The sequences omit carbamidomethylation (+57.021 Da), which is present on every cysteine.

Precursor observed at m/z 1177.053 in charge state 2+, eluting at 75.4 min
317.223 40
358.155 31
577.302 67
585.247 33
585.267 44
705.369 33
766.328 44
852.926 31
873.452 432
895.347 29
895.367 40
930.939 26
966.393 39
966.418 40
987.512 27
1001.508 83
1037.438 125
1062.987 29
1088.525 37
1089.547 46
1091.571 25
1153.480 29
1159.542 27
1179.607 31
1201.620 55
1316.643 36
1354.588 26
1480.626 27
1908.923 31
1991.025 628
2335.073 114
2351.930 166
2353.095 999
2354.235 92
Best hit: DLESSAYEAADLSQPAQEMGLK
Chance of being right: 0.99
Modified residues: none
Neutral mass: 2352.091 Da
Stretches of unproven order: D1-L2, S5-Y7, P15-A16, E18-M19, G20-K22
Fragment ions:
| m/z | ion |
|---|---|
| 317.223 | y3 |
| 577.302 | y5 |
| 705.369 | y6 |
| 873.452 | y8 |
| 1001.508 | y9 |
| 1088.525 | y10 |
| 1201.620 | y11 |
| 1316.643 | y12 |
| 1908.923 | y18 |
| 1062.987 | y20++ |
| 358.155 | b3 |
| 766.328 | b7 |
| 895.367 | b8 |
| 966.418 | b9 |
| 1037.438 | b10 |
| 1480.626 | b14 |
| 585.247 | b6-H2O |
| 2353.095 | precursor |

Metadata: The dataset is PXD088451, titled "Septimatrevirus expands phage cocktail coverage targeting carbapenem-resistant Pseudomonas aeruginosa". Proteolytic enzyme: trypsin. Spectra were acquired on timsTOF HT.